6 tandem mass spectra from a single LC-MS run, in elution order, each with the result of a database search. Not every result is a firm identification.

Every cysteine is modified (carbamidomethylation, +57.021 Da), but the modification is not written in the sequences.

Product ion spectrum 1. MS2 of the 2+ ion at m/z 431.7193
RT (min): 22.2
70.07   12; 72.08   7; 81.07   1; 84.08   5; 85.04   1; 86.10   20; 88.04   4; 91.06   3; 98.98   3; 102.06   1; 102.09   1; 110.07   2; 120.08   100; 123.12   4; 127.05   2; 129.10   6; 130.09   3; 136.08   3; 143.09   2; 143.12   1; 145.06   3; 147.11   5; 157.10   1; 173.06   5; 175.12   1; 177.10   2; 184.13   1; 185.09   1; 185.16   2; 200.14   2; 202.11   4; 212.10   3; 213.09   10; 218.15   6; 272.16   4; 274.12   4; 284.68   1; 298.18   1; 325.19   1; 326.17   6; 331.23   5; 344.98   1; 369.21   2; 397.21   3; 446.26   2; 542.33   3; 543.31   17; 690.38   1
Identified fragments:
y1: 147.11
y2: 218.15
y3: 331.23
y4: 446.26
y5: 543.31
y5 2+: 272.16
y6: 690.38
b2: 173.06
y1-H2O: 129.10
y1-NH3: 130.09
y2-H2O: 200.14
a1: 88.04
a2: 145.06
int PN[Deamidated]-CO: 185.09
int PN[Deamidated]: 213.09
int PN[Deamidated]I: 326.17
int PN[Deamidated]IA: 397.21
P immonium: 70.07
K-NH3 immonium: 84.08
L/I immonium: 86.10
F immonium: 120.08
Putative peptide: DGFPN[Deamidated]IAK
Confidence: 99%
Next best: none in contention
Organism: Acetivibrio thermocellus

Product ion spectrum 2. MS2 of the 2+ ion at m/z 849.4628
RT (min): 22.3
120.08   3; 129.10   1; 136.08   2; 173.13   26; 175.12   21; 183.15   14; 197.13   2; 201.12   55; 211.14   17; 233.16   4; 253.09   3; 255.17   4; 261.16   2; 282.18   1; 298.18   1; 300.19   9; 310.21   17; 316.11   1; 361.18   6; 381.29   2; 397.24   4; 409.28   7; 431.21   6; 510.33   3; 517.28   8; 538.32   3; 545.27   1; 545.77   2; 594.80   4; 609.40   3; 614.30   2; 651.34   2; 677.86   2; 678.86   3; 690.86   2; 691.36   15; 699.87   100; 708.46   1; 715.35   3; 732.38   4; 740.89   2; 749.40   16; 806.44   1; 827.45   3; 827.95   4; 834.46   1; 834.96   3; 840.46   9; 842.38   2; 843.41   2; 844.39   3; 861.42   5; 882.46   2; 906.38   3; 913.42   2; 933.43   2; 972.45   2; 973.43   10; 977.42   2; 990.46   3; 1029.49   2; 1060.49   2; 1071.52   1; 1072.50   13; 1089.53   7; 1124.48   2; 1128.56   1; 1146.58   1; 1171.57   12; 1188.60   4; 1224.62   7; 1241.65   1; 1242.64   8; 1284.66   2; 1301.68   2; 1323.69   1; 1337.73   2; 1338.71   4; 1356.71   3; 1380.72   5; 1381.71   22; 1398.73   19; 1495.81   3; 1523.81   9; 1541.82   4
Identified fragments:
y1: 175.12
y3: 361.18
y4: 517.28
y6: 732.38
y7: 861.42
y7 2+: 431.21
y8: 990.46
y9: 1089.53
y9 2+: 545.27
y10: 1188.60
y10 2+: 594.80
y11: 1301.68
y11 2+: 651.34
y12: 1398.73
y12 2+: 699.87
y13 2+: 749.40
b2: 201.12
b3: 300.19
b4: 397.24
b5: 510.33
b6: 609.40
b7: 708.46
b12: 1337.73
b14: 1523.81
y5-NH3: 614.30
y6-NH3: 715.35
y7-H2O: 843.41
y7-NH3: 844.39
y8-H2O: 972.45
y8-NH3: 973.43
y9-H2O: 1071.52
y9-NH3: 1072.50
y10-NH3: 1171.57
y11-NH3: 1284.66
y12-H2O: 1380.72
y12-NH3: 1381.71
y12-H2O 2+: 690.86
y12-NH3 2+: 691.36
y13-NH3 2+: 740.89
b3-H2O: 282.18
a2: 173.13
a14: 1495.81
precursor-H2O 2+: 840.46
int PI-CO: 183.15
int VP: 197.13
int PI: 211.14
int LVP: 310.21
int VPIV: 409.28
int PIVVE: 538.32
y9 2+ isotope: 545.77
Putative peptide: SLVPIVVEQ[Deamidated]TNRGER
Confidence: 99%
Next best: none in contention

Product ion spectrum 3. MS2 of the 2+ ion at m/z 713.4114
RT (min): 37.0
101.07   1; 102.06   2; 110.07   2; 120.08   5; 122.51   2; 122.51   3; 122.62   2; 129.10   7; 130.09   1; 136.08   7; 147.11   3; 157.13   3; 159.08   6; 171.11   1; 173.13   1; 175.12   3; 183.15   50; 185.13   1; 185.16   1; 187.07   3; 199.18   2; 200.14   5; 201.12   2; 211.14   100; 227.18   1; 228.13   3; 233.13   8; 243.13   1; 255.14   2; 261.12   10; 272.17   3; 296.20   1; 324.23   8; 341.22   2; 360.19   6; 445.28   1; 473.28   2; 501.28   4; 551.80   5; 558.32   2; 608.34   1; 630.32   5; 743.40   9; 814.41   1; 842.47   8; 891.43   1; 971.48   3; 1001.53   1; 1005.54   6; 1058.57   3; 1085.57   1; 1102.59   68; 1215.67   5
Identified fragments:
y1: 175.12
y2: 272.17
y4: 501.28
y5: 630.32
y6: 743.40
y7: 842.47
y8: 1005.54
y9: 1102.59
y9 2+: 551.80
y10: 1215.67
y10 2+: 608.34
b2: 211.14
b3: 324.23
y2-NH3: 255.14
y9-NH3: 1085.57
a2: 183.15
int LI-CO: 199.18
int LI: 227.18
int PY-CO: 233.13
int IE: 243.13
int PY: 261.12
int PYV: 360.19
int IPYV: 473.28
Q immonium: 101.07
E immonium: 102.06
Y immonium: 136.08
Putative peptide: PLIPYVIEQTPR
Confidence: 99%
Next best: none in contention
Organism: Coprothermobacter proteolyticus

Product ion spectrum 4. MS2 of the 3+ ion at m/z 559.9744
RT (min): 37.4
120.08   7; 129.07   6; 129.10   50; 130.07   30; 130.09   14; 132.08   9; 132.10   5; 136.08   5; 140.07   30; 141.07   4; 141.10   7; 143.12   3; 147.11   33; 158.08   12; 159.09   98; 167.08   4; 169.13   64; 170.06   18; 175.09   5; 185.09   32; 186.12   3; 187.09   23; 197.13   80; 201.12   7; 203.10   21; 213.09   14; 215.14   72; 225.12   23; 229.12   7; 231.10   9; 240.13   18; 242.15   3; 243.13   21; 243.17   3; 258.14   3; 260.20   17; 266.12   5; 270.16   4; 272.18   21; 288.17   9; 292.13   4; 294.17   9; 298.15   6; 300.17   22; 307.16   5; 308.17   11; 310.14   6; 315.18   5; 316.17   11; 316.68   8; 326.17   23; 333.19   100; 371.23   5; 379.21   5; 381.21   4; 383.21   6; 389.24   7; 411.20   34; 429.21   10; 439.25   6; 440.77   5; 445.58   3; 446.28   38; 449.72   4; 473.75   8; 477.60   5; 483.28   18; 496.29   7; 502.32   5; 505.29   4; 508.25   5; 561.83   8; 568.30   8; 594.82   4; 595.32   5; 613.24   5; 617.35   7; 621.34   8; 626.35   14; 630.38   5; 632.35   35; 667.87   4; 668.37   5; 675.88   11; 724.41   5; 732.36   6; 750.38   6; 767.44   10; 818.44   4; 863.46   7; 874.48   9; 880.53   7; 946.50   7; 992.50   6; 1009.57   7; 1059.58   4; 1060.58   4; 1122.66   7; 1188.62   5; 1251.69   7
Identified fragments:
y1: 132.10
y2: 260.20
y3: 389.24
y4: 502.32
y5: 630.38
y6: 767.44
y7: 880.53
y7 2+: 440.77
y8: 1009.57
y8 2+: 505.29
y9: 1122.66
y9 2+: 561.83
y10: 1251.69
y10 2+: 626.35
y11 2+: 675.88
y12 2+: 724.41
y12 3+: 483.28
b2: 231.10
y2-NH3: 243.17
y3-H2O: 371.23
y10-H2O 2+: 617.35
b2-H2O: 213.09
b3-H2O: 310.14
a2: 203.10
Putative peptide: ETPVELELHQIQ[Deamidated]KI
Confidence: 90%
Next best: none in contention
Organism: Acetivibrio thermocellus

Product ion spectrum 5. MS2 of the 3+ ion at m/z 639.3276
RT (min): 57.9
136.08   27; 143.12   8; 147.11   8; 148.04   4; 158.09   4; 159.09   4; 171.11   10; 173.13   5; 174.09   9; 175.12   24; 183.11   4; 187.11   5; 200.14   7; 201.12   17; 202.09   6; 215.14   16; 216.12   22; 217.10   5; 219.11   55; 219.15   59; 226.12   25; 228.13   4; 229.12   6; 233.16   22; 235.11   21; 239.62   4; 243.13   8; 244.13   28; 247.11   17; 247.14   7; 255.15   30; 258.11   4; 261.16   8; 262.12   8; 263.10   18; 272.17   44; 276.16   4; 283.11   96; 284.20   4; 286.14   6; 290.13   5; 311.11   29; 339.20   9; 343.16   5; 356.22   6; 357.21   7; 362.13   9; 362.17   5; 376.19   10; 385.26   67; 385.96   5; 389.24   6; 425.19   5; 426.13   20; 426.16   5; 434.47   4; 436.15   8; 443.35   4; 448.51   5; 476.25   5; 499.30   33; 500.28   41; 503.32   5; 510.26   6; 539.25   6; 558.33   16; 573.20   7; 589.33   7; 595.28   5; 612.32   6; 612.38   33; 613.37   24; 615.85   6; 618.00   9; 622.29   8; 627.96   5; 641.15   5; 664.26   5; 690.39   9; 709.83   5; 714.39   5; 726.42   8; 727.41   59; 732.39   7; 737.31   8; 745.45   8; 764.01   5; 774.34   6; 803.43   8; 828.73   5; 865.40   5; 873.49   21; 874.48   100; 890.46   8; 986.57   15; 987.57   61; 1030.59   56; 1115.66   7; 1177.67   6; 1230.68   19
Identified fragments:
y1: 175.12
y2: 272.17
y3: 385.26
y4: 500.28
y5: 613.37
y6: 727.41
y7: 874.48
y8: 987.57
y9: 1115.66
y9 2+: 558.33
y10: 1230.68
y10 2+: 615.85
y13 2+: 803.43
b2: 311.11
b3: 426.13
b4: 573.20
b9 2+: 595.28
y1-NH3: 158.09
y2-NH3: 255.15
b2-CH4SO: 247.11
b3-CH4SO: 362.13
b5-CH4SO: 622.29
b6-CH4SO: 737.31
a2: 283.11
int NI-CO: 200.14
int LD-CO: 201.12
int NI: 228.13
int LD: 229.12
int FL-CO: 233.16
int DF-CO: 235.11
int DK: 244.13
int FL: 261.16
int FN: 262.12
int DF: 263.10
int NIN[Deamidated]: 343.16
int LDK: 357.21
int DFL: 376.19
int YDF: 426.16
int YDFL: 539.25
Y immonium: 136.08
Putative peptide: M[Oxidation]YDFLDKLFNIN[Deamidated]LPR
Confidence: 60%
Next best: M[Oxidation]YDFLDKLFN[Deamidated]INLPR (confidence 35%)
Too few site-determining ions to place the modification firmly.
Organism: Tepidanaerobacter acetatoxydans

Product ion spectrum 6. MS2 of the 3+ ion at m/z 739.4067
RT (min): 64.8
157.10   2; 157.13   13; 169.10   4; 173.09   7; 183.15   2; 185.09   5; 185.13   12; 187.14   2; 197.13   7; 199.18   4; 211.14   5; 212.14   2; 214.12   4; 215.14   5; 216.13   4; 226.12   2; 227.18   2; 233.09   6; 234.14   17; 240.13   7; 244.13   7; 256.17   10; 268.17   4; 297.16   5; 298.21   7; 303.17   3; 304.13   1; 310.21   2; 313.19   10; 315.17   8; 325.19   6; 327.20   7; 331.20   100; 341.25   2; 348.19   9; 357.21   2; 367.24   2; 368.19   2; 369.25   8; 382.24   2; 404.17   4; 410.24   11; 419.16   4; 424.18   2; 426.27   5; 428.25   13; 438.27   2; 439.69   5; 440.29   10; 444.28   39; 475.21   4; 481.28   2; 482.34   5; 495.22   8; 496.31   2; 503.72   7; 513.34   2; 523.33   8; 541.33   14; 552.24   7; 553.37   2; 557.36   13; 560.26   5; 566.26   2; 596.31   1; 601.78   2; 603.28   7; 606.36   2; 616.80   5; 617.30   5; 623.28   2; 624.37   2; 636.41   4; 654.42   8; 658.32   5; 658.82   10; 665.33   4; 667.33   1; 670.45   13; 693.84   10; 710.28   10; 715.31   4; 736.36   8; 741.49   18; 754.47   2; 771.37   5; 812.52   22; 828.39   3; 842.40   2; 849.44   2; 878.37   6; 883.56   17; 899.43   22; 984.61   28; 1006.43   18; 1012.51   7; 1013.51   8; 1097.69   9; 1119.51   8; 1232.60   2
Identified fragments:
y2: 234.14
y3: 331.20
y4: 444.28
y5: 557.36
y6: 670.45
y7: 741.49
y8: 812.52
y9: 883.56
y10: 984.61
y11: 1097.69
b2: 185.13
b3: 348.19
b8: 878.37
b10: 1006.43
b11: 1119.51
b12: 1232.60
y2-H2O: 216.13
y3-H2O: 313.19
y3-H2O 2+: 157.10
y4-H2O: 426.27
a2: 157.13
int TA: 173.09
int LP-CO: 183.15
int P[Oxidation]A: 185.09
int IT-CO: 187.14
int IT-H2O: 197.13
int LI-CO: 199.18
int LP: 211.14
int AAA: 214.12
int IT: 215.14
int TAA-H2O: 226.12
int LI: 227.18
int TAA: 244.13
int AAL: 256.17
int ALI: 298.21
int TAAA: 315.17
int AAAL: 327.20
int ITAA: 357.21
int AALI: 369.25
Putative peptide: ALYCADP[Oxidation]AAGLITAAALILPSK
Confidence: 40%
Next best: none in contention

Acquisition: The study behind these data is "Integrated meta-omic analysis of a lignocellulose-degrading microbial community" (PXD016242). A cellulose-degrading, methane-producing microbial consortium (SEM1b) enriched from a biogas reactor was grown on spruce cellulose and sampled over its life cycle at eight time points in triplicate flasks. Metaproteomics, with metatranscriptomics and metabolomics, was used to estimate absolute protein and RNA levels and protein-to-RNA ratios per population over time. Sample details: organism: SEM1b microbial consortium (Ruminiclostridium thermocellum, Coprothermobacter proteolyticus, Methanothermobacter thermautotrophicus and others); material: cells from culture; medium: spruce cellulose medium; time: 13 h. Digestion enzyme: trypsin. Spectra were acquired by HCD fragmentation; the instrument was Q Exactive.